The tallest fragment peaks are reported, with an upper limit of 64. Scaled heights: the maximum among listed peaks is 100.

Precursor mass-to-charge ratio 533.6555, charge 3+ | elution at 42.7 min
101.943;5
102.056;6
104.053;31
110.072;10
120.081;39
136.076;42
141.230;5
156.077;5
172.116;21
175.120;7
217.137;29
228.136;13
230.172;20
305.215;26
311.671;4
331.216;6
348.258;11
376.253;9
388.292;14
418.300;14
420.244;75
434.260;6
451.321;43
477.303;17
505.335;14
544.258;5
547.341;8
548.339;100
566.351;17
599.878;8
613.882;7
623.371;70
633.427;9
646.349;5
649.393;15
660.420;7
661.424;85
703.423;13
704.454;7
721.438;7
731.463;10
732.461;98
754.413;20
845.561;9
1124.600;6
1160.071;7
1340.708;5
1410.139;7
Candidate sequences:
* (+304.21)-ATALAIMGDK(+304.21) [almost certain]
Elemental formula: C58[13C]14H125N13[15N]4O20S
Calculated monoisotopic mass: 1597.9359 Da
Precursor error: +5.5 ppm
Matched intensity: 54%
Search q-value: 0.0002
Protein's organism: Mus musculus
Order not fixed by the main ion series: none
Assignments: 451.321 y1+ +K(+304.21), 566.351 y2+ +D, 623.371 y3+ +G, 754.413 y4+ +M, 376.253 b1+ +(+304.21)-A, 477.303 b2+ +T, 548.339 b3+ +A, 661.424 b4+ +L, 732.461 b5+ +A, 348.258 a1+, 633.427 a4+, 104.053 M immonium, 305.215 tag ion

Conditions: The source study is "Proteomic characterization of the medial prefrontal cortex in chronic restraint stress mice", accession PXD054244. Taxonomy: Mus musculus. Sample details: material: medial prefrontal cortex. Protein digestion was performed with trypsin. Acquisition was done on Orbitrap Fusion Lumos.